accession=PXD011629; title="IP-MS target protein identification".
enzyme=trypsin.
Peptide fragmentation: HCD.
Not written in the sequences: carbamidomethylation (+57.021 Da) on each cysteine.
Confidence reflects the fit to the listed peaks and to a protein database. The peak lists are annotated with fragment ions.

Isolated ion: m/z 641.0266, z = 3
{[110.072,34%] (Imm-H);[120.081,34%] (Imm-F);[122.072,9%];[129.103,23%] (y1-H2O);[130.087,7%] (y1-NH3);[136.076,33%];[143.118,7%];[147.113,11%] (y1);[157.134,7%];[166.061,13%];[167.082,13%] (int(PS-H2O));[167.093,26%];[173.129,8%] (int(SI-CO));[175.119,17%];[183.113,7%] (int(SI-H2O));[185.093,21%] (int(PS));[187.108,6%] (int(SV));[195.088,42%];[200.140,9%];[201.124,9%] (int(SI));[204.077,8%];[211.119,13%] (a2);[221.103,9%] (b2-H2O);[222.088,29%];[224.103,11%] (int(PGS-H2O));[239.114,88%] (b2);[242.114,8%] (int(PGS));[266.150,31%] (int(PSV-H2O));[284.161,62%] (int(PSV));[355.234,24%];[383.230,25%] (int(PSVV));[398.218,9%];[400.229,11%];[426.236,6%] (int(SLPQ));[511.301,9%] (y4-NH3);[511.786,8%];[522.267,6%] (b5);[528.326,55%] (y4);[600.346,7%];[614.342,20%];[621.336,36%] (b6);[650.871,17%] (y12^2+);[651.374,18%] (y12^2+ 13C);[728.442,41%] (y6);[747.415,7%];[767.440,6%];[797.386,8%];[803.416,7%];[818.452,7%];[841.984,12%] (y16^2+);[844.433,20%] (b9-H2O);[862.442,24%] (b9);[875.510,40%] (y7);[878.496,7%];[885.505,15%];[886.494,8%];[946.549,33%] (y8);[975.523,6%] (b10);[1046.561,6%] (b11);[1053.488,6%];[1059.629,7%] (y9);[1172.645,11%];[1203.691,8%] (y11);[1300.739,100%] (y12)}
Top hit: THPSVVPGSIAFSLPQRK
ID confidence: high, 99%
Calculated monoisotopic mass: 1920.0581 Da | Error: -0.1 ppm | Matched intensity: 71% | Bond coverage: 10 of 17 | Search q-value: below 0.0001 | From protein: Vesicle-fusing ATPase (NSF, P46459) | Residues: 51-68 | Stretches of unproven order: T1-H2, P3-V5, G8-S9, S13-L14, P15-R17